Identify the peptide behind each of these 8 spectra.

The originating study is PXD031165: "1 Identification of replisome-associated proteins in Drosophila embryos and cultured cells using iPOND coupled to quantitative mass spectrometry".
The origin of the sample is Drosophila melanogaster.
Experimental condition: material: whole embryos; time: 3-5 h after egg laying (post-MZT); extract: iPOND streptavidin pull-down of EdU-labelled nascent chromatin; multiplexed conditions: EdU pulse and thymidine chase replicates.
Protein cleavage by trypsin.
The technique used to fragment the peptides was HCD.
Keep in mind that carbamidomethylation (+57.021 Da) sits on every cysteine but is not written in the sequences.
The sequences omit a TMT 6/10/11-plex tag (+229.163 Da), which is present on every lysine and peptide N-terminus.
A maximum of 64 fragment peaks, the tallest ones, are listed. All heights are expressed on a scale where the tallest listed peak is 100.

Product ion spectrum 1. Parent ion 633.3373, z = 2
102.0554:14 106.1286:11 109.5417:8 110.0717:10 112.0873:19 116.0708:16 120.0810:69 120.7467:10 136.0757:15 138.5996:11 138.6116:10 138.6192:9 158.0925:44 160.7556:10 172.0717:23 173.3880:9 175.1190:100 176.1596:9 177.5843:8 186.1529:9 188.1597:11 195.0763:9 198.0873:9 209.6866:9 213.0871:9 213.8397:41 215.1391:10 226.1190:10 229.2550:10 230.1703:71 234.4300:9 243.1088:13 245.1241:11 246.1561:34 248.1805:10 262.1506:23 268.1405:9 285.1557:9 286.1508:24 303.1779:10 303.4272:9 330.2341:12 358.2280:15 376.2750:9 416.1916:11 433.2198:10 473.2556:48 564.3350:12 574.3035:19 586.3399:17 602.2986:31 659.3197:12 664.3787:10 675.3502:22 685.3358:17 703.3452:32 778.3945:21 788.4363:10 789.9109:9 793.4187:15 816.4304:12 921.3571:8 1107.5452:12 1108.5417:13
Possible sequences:
#1 GADETLFQR, confident
Formula: C52[13C]4H89N14[15N]O18
Observed mass: 1264.660 Da
Fragment annotation:
102.0554 14 immonium E
106.1286 11 ?
109.5417 8 ?
110.0717 10 ?
112.0873 19 immonium R-NH3
116.0708 16 ?
120.0810 69 immonium F
120.7467 10 ?
136.0757 15 ?
138.5996 11 ?
138.6116 10 ?
138.6192 9 ?
158.0925 44 y1-NH3
160.7556 10 ?
172.0717 23 ?
173.3880 9 ?
175.1190 100 y1
176.1596 9 ?
177.5843 8 ?
186.1529 9 ?
188.1597 11 ?
195.0763 9 ?
198.0873 9 ?
209.6866 9 ?
213.0871 9 ?
213.8397 41 ?
215.1391 10 ?
226.1190 10 ?
229.2550 10 ?
230.1703 71 intact tag
234.4300 9 ?
243.1088 13 ?
245.1241 11 ?
246.1561 34 ?
248.1805 10 ?
262.1506 23 ?
268.1405 9 ?
285.1557 9 ?
286.1508 24 y2-NH3
303.1779 10 y2
303.4272 9 ?
330.2341 12 a2
358.2280 15 b2
376.2750 9 ?
416.1916 11 ?
433.2198 10 y3-NH3
473.2556 48 b3
564.3350 12 ?
574.3035 19 a4
586.3399 17 ?
602.2986 31 b4
659.3197 12 ?
664.3787 10 y5
675.3502 22 a5
685.3358 17 b5-H2O
703.3452 32 b5
778.3945 21 ?
788.4363 10 a6
789.9109 9 ?
793.4187 15 y6
816.4304 12 b6
921.3571 8 ?
1107.5452 12 ?
1108.5417 13 ?

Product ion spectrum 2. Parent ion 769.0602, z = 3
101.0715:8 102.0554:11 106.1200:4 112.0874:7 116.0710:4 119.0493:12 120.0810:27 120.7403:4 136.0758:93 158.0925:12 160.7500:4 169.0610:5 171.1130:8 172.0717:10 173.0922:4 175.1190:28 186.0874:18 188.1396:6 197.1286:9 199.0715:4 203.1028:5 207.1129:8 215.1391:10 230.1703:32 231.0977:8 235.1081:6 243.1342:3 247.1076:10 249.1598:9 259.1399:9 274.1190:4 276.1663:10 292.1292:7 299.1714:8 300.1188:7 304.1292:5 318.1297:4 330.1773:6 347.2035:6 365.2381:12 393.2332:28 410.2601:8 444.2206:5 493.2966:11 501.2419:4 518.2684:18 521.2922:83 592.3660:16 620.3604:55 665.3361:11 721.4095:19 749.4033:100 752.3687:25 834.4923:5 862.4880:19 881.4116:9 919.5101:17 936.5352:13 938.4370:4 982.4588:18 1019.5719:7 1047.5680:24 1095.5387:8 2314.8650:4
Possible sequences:
#1 YQVELGQYLTESFGNATR, confident
Formula: C100[13C]4H158N25[15N]O33
Observed mass: 2304.159 Da
Fragment annotation:
101.0715 8 immonium Q
102.0554 11 immonium E
106.1200 4 ?
112.0874 7 immonium R-NH3
116.0710 4 ?
119.0493 12 ?
120.0810 27 immonium F
120.7403 4 ?
136.0758 93 immonium Y
158.0925 12 y1-NH3
160.7500 4 ?
169.0610 5 ?
171.1130 8 int(LG)
172.0717 10 int(GN)
173.0922 4 int(AT)
175.1190 28 y1
186.0874 18 int(GQ)
188.1396 6 ?
197.1286 9 int(LT-H2O)
199.0715 4 ?
203.1028 5 int(TE-CO)
207.1129 8 int(SF-CO)
215.1391 10 int(LT)
230.1703 32 intact tag
231.0977 8 int(TE)
235.1081 6 int(SF)
243.1342 3 int(EL)
247.1076 10 ?
249.1598 9 ?
259.1399 9 y2-NH3
274.1190 4 ?
276.1663 10 y2
292.1292 7 int(QY)
299.1714 8 int(LGQ)
300.1188 7 int(TES-H2O)
304.1292 5 ?
318.1297 4 int(TES)
330.1773 6 y3-NH3
347.2035 6 y3
365.2381 12 a1
393.2332 28 b1
410.2601 8 ?
444.2206 5 y4-NH3
493.2966 11 a2
501.2419 4 y5-NH3
518.2684 18 y5
521.2922 83 b2
592.3660 16 a3
620.3604 55 b3
665.3361 11 y6
721.4095 19 a4
749.4033 100 b4
752.3687 25 y7
834.4923 5 a5
862.4880 19 b5
881.4116 9 y8
919.5101 17 b6
936.5352 13 ?
938.4370 4 ?
982.4588 18 y9
1019.5719 7 a7
1047.5680 24 b7
1095.5387 8 y10
2314.8650 4 ?

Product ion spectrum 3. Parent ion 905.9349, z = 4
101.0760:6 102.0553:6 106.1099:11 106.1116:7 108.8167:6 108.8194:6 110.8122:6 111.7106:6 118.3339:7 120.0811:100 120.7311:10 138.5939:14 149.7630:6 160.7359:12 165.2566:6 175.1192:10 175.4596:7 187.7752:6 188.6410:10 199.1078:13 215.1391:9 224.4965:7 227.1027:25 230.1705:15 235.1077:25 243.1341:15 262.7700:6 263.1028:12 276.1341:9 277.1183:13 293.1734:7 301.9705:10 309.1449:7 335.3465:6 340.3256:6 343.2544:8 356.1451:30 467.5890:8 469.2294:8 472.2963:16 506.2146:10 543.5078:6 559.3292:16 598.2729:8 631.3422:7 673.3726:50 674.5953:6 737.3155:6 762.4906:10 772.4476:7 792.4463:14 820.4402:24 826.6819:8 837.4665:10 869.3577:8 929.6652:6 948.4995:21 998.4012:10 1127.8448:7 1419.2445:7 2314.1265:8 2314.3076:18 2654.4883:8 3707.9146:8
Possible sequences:
#1 IESNFQVFDFELTPEEIEIIESFECNGR, fairly confident
Formula: C159[13C]4H243N36[15N]O54S
Protein's organism: Drosophila melanogaster
Observed mass: 3619.710 Da
Fragment annotation:
101.0760 6 ?
102.0553 6 immonium E
106.1099 11 ?
106.1116 7 ?
108.8167 6 ?
108.8194 6 ?
110.8122 6 ?
111.7106 6 ?
118.3339 7 ?
120.0811 100 immonium F
120.7311 10 ?
138.5939 14 ?
149.7630 6 ?
160.7359 12 ?
165.2566 6 ?
175.1192 10 y1
175.4596 7 ?
187.7752 6 ?
188.6410 10 ?
199.1078 13 ?
215.1391 9 ?
224.4965 7 ?
227.1027 25 ?
230.1705 15 intact tag
235.1077 25 ?
243.1341 15 ?
262.7700 6 ?
263.1028 12 ?
276.1341 9 ?
277.1183 13 ?
293.1734 7 ?
301.9705 10 ?
309.1449 7 ?
335.3465 6 ?
340.3256 6 ?
343.2544 8 b1
356.1451 30 int(PEE)
467.5890 8 ?
469.2294 8 int(PEEI)
472.2963 16 b2
506.2146 10 y4
543.5078 6 ?
559.3292 16 b3
598.2729 8 int(PEEIE)
631.3422 7 ?
673.3726 50 b4
674.5953 6 ?
737.3155 6 ?
762.4906 10 ?
772.4476 7 ?
792.4463 14 a5
820.4402 24 b5
826.6819 8 ?
837.4665 10 ?
869.3577 8 y7
929.6652 6 ?
948.4995 21 b6
998.4012 10 y8
1127.8448 7 ?
1419.2445 7 ?
2314.1265 8 ?
2314.3076 18 ?
2654.4883 8 ?
3707.9146 8 ?

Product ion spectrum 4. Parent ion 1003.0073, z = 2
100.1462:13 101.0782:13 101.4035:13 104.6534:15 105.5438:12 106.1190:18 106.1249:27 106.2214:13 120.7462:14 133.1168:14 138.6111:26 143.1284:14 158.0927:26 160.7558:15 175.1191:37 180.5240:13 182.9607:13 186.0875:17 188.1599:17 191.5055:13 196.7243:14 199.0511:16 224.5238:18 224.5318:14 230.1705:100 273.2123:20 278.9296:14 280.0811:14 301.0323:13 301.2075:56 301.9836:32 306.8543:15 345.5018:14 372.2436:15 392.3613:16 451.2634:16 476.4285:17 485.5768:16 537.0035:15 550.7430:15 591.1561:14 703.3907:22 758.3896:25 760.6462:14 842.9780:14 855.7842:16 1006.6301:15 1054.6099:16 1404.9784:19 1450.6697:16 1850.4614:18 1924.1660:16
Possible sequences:
#1 AAQEELANMDVLVCGR, fairly confident
Formula: C80[13C]4H142N23[15N]O28S2
Protein's organism: Drosophila melanogaster
Observed mass: 2004.000 Da
Fragment annotation:
100.1462 13 ?
101.0782 13 ?
101.4035 13 ?
104.6534 15 ?
105.5438 12 ?
106.1190 18 ?
106.1249 27 ?
106.2214 13 ?
120.7462 14 ?
133.1168 14 ?
138.6111 26 ?
143.1284 14 ?
158.0927 26 y1-NH3
160.7558 15 ?
175.1191 37 y1
180.5240 13 ?
182.9607 13 ?
186.0875 17 ?
188.1599 17 ?
191.5055 13 ?
196.7243 14 ?
199.0511 16 ?
224.5238 18 ?
224.5318 14 ?
230.1705 100 intact tag
273.2123 20 a1
278.9296 14 ?
280.0811 14 ?
301.0323 13 ?
301.2075 56 b1
301.9836 32 ?
306.8543 15 ?
345.5018 14 ?
372.2436 15 b2
392.3613 16 ?
451.2634 16 ?
476.4285 17 ?
485.5768 16 ?
537.0035 15 ?
550.7430 15 ?
591.1561 14 ?
703.3907 22 y6
758.3896 25 b5
760.6462 14 ?
842.9780 14 ?
855.7842 16 ?
1006.6301 15 ?
1054.6099 16 ?
1404.9784 19 ?
1450.6697 16 ?
1850.4614 18 ?
1924.1660 16 ?

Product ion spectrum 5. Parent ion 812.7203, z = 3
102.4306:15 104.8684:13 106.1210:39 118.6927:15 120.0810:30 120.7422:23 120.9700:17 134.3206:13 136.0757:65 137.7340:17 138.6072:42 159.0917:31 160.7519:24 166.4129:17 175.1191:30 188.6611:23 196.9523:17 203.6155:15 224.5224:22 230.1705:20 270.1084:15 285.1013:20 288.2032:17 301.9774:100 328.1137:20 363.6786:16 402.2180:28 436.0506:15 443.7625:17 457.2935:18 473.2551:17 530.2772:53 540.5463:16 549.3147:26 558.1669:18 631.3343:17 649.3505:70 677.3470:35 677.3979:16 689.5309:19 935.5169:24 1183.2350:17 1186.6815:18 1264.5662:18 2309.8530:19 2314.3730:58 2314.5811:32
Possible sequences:
#1 GDAGFYGPDDYNSWIFNLR, fairly confident
Formula: C110[13C]4H155N26[15N]O33
Protein's organism: Drosophila melanogaster
Observed mass: 2435.139 Da
Fragment annotation:
102.4306 15 ?
104.8684 13 ?
106.1210 39 ?
118.6927 15 ?
120.0810 30 immonium F
120.7422 23 ?
120.9700 17 ?
134.3206 13 ?
136.0757 65 immonium Y
137.7340 17 ?
138.6072 42 ?
159.0917 31 immonium W
160.7519 24 ?
166.4129 17 ?
175.1191 30 y1
188.6611 23 ?
196.9523 17 ?
203.6155 15 ?
224.5224 22 ?
230.1705 20 intact tag
270.1084 15 int(GPD)
285.1013 20 ?
288.2032 17 y2
301.9774 100 ?
328.1137 20 int(PDD)
363.6786 16 ?
402.2180 28 b2
436.0506 15 ?
443.7625 17 ?
457.2935 18 ?
473.2551 17 b3
530.2772 53 b4
540.5463 16 ?
549.3147 26 y4
558.1669 18 ?
631.3343 17 ?
649.3505 70 a5
677.3470 35 b5
677.3979 16 ?
689.5309 19 ?
935.5169 24 y7
1183.2350 17 ?
1186.6815 18 ?
1264.5662 18 ?
2309.8530 19 ?
2314.3730 58 ?
2314.5811 32 ?

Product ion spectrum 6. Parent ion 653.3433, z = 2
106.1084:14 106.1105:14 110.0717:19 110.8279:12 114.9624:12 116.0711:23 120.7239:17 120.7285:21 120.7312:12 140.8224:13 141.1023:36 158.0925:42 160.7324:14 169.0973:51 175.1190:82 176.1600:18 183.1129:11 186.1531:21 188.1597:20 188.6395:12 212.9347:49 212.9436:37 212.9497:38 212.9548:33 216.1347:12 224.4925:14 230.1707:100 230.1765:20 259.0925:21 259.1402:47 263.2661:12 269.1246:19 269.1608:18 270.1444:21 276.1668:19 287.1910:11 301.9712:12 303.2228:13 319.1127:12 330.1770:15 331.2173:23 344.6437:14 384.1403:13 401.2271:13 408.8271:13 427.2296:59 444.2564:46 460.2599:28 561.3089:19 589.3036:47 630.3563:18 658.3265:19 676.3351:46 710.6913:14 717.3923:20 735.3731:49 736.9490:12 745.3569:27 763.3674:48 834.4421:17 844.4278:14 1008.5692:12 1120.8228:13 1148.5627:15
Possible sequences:
#1 TEESSVPATR, confident
Formula: C51[13C]4H93N14[15N]O21
Protein's organism: Drosophila melanogaster
Observed mass: 1304.672 Da
Fragment annotation:
106.1084 14 ?
106.1105 14 ?
110.0717 19 ?
110.8279 12 ?
114.9624 12 ?
116.0711 23 ?
120.7239 17 ?
120.7285 21 ?
120.7312 12 ?
140.8224 13 ?
141.1023 36 ?
158.0925 42 y1-NH3
160.7324 14 ?
169.0973 51 ?
175.1190 82 y1
176.1600 18 ?
183.1129 11 ?
186.1531 21 ?
188.1597 20 ?
188.6395 12 ?
212.9347 49 ?
212.9436 37 ?
212.9497 38 ?
212.9548 33 ?
216.1347 12 ?
224.4925 14 ?
230.1707 100 intact tag
230.1765 20 ?
259.0925 21 ?
259.1402 47 y2-NH3
263.2661 12 ?
269.1246 19 ?
269.1608 18 ?
270.1444 21 int(PAT)
276.1668 19 y2
287.1910 11 ?
301.9712 12 ?
303.2228 13 a1
319.1127 12 ?
330.1770 15 y3-NH3
331.2173 23 b1
344.6437 14 ?
384.1403 13 ?
401.2271 13 ?
408.8271 13 ?
427.2296 59 y4-NH3
444.2564 46 y4
460.2599 28 b2
561.3089 19 a3
589.3036 47 b3
630.3563 18 y6
658.3265 19 b4-H2O
676.3351 46 b4
710.6913 14 ?
717.3923 20 y7
735.3731 49 a5
736.9490 12 ?
745.3569 27 b5-H2O
763.3674 48 b5
834.4421 17 ?
844.4278 14 b6-H2O
1008.5692 12 ?
1120.8228 13 ?
1148.5627 15 ?

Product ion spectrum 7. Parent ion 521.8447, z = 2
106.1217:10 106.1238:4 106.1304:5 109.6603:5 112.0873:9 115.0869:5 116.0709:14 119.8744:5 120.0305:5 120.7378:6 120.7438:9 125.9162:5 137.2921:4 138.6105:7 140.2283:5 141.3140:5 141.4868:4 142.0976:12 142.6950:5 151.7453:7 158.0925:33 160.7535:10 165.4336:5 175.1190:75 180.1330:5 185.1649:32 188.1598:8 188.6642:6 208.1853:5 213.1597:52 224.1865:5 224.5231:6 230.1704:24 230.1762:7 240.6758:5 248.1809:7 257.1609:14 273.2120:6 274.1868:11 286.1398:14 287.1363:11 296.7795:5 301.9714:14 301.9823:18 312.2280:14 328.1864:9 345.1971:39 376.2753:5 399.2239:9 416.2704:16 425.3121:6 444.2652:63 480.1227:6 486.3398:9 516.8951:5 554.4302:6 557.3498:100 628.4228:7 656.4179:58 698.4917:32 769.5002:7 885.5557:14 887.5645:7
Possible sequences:
#1 DVIVLVR, confident
Formula: C45[13C]4H88N11[15N]O12
Protein's organism: Drosophila melanogaster
Observed mass: 1041.675 Da
Fragment annotation:
106.1217 10 ?
106.1238 4 ?
106.1304 5 ?
109.6603 5 ?
112.0873 9 immonium R-NH3
115.0869 5 ?
116.0709 14 ?
119.8744 5 ?
120.0305 5 ?
120.7378 6 ?
120.7438 9 ?
125.9162 5 ?
137.2921 4 ?
138.6105 7 ?
140.2283 5 ?
141.3140 5 ?
141.4868 4 ?
142.0976 12 ?
142.6950 5 ?
151.7453 7 ?
158.0925 33 y1-NH3
160.7535 10 ?
165.4336 5 ?
175.1190 75 y1
180.1330 5 ?
185.1649 32 int(VI-CO)
188.1598 8 ?
188.6642 6 ?
208.1853 5 ?
213.1597 52 int(VI)
224.1865 5 ?
224.5231 6 ?
230.1704 24 intact tag
230.1762 7 ?
240.6758 5 ?
248.1809 7 ?
257.1609 14 y2-NH3
273.2120 6 ?
274.1868 11 y2
286.1398 14 ?
287.1363 11 ?
296.7795 5 ?
301.9714 14 ?
301.9823 18 ?
312.2280 14 int(VIV)
328.1864 9 ?
345.1971 39 b1
376.2753 5 ?
399.2239 9 ?
416.2704 16 a2
425.3121 6 int(VIVL)
444.2652 63 b2
480.1227 6 ?
486.3398 9 y4
516.8951 5 ?
554.4302 6 ?
557.3498 100 b3
628.4228 7 a4
656.4179 58 b4
698.4917 32 y6
769.5002 7 b5
885.5557 14 ?
887.5645 7 ?

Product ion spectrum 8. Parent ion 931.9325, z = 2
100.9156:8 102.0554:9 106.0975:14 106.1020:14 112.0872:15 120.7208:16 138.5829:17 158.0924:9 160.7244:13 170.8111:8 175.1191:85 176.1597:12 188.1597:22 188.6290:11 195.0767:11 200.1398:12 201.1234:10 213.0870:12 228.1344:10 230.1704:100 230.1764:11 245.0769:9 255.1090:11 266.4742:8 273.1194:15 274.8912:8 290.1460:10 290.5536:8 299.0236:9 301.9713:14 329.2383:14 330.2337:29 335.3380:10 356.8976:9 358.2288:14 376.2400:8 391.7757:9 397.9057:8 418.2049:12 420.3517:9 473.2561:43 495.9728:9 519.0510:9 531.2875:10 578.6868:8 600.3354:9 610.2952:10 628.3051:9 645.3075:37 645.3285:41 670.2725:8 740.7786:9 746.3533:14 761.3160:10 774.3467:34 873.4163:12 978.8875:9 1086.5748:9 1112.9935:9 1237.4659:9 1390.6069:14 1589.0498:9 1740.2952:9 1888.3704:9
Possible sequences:
#1 QDGDEVETDNLGADR, confident
Formula: C71[13C]4H120N21[15N]O33
Observed mass: 1861.850 Da
Fragment annotation:
100.9156 8 ?
102.0554 9 immonium E
106.0975 14 ?
106.1020 14 ?
112.0872 15 immonium R-NH3
120.7208 16 ?
138.5829 17 ?
158.0924 9 y1-NH3
160.7244 13 ?
170.8111 8 ?
175.1191 85 y1
176.1597 12 ?
188.1597 22 ?
188.6290 11 ?
195.0767 11 ?
200.1398 12 ?
201.1234 10 ?
213.0870 12 ?
228.1344 10 ?
230.1704 100 intact tag
230.1764 11 ?
245.0769 9 ?
255.1090 11 ?
266.4742 8 ?
273.1194 15 y2-NH3
274.8912 8 ?
290.1460 10 y2
290.5536 8 ?
299.0236 9 ?
301.9713 14 ?
329.2383 14 ?
330.2337 29 a1
335.3380 10 ?
356.8976 9 ?
358.2288 14 b1
376.2400 8 ?
391.7757 9 ?
397.9057 8 ?
418.2049 12 y4
420.3517 9 ?
473.2561 43 b2
495.9728 9 ?
519.0510 9 ?
531.2875 10 y5
578.6868 8 ?
600.3354 9 ?
610.2952 10 ?
628.3051 9 y6-NH3
645.3075 37 b4
645.3285 41 y6
670.2725 8 ?
740.7786 9 ?
746.3533 14 a5
761.3160 10 ?
774.3467 34 b5
873.4163 12 b6
978.8875 9 ?
1086.5748 9 ?
1112.9935 9 ?
1237.4659 9 ?
1390.6069 14 y13
1589.0498 9 ?
1740.2952 9 ?
1888.3704 9 ?